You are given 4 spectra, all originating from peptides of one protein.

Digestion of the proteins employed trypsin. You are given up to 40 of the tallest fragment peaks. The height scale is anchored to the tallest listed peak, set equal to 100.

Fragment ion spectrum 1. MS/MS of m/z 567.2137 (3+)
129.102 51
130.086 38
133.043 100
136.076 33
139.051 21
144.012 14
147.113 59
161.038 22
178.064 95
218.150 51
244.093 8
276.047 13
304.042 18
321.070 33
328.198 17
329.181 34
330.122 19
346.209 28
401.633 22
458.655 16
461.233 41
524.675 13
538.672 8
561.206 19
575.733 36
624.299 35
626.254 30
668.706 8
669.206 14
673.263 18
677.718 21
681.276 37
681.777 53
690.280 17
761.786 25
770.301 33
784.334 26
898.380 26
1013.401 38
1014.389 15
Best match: C(cam)C(cam)QTHDNC(cam)YDQAK
Confidence: 0.99
Peak assignments: y1-H2O (129.102); y1-NH3 (130.086); a1 (133.043); imm(Y) (136.076); y1 (147.113); y2 (218.150); int(DQ) (244.093); b2 (321.070); y3-H2O (328.198); y3-NH3 (329.181); y3 (346.209); b6++ (401.633); b7++ (458.655); y4 (461.233); b8++ (538.672); p-H2O+++ (561.206); y9++ (575.733); y5 (624.299); y10++ (626.254); b10-H2O++ (668.706); b10-NH3++ (669.206); b10++ (677.718); y11-H2O++ (681.276); y11-NH3++ (681.777); y11++ (690.280); y12-NH3++ (761.786); y12++ (770.301); y6 (784.334); y7 (898.380); y8 (1013.401)

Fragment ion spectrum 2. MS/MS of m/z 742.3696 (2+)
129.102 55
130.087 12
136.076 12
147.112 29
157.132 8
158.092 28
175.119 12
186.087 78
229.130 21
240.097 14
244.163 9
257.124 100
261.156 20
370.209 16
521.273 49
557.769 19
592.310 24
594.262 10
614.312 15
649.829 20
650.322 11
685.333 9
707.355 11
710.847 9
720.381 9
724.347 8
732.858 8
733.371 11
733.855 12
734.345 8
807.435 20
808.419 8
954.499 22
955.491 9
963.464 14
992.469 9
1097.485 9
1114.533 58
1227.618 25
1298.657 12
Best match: NAAIC(cam)FSKAPYNK
Confidence: 0.99
Peak assignments: y1-H2O (129.102); y1-NH3 (130.087); imm(Y) (136.076); y1 (147.112); a2 (158.092); b2 (186.087); a3 (229.130); b3-NH3 (240.097); b3 (257.124); y2 (261.156); b4 (370.209); y4 (521.273); y9++ (557.769); y5 (592.310); y10++ (614.312); y11++ (649.829); p-H2O++ (733.371); p-NH3++ (733.855); y7 (807.435); y8 (954.499); b9 (963.464); y9 (1114.533); y10 (1227.618); y11 (1298.657)

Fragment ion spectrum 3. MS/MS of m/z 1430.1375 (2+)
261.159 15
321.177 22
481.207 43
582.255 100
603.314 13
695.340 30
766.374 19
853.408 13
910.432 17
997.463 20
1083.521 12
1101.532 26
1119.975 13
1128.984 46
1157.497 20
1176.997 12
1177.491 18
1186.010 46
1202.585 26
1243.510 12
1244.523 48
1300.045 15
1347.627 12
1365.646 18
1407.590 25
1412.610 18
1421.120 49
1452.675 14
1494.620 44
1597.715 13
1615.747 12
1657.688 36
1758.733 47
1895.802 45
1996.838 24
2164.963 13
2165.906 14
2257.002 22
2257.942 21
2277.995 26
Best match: FLLDNPYTHTYSYSC(cam)SGSAITC(cam)SSK
Confidence: 0.99
Peak assignments: b2 (261.159); y3 (321.177); y4 (481.207); y5 (582.255); b5 (603.314); y6 (695.340); y7 (766.374); y8 (853.408); y9 (910.432); y10 (997.463); b9-H2O (1083.521); b9 (1101.532); y20-H2O++ (1119.975); y20++ (1128.984); y11 (1157.497); y21-H2O++ (1176.997); y21-NH3++ (1177.491); y21++ (1186.010); b10 (1202.585); y22++ (1243.510); y12 (1244.523); y23++ (1300.045); b11-H2O (1347.627); b11 (1365.646); y13 (1407.590); p-H2O++ (1421.120); b12 (1452.675); y14 (1494.620); b13-H2O (1597.715); b13 (1615.747); y15 (1657.688); y16 (1758.733); y17 (1895.802); y18 (1996.838); b20 (2277.995)

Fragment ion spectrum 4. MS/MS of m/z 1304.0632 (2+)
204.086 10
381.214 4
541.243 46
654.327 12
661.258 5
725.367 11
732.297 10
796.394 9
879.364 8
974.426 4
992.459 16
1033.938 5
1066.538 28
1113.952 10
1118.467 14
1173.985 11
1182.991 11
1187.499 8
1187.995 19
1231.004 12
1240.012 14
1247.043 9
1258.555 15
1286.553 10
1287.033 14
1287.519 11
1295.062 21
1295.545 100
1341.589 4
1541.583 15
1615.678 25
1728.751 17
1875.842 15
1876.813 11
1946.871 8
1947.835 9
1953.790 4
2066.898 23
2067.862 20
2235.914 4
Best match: NKEC(cam)EAFIC(cam)NC(cam)DRNAAIC(cam)FSK
Confidence: 0.99
Peak assignments: y3 (381.214); y4 (541.243); y5 (654.327); b5 (661.258); y6 (725.367); b6 (732.297); y7 (796.394); b7 (879.364); b8-H2O (974.426); b8 (992.459); b17++ (1033.938); y9 (1066.538); b18++ (1113.952); y18++ (1118.467); y19-H2O++ (1173.985); y19++ (1182.991); b19++ (1187.499); b19++ isotope (1187.995); b20++ (1231.004); y20++ (1247.043); p-H2O++ (1295.062); p-NH3++ (1295.545); y11 (1341.589); b12 (1541.583); y13 (1615.678); y14 (1728.751); y15 (1875.842); y16 (1946.871); b16 (1953.790); b17 (2066.898); y18 (2235.914)

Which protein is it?
Phospholipase A2 (PLA2G1B, P04054, Homo sapiens).

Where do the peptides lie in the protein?
CCQTHDNCYDQAK (66-78), FLLDNPYTHTYSYSCSGSAITCSSK (85-109), NKECEAFICNCDRNAAICFSK (110-130), NAAICFSKAPYNK (123-135).

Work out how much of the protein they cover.
Together they cover 64 out of 148 residues (43%).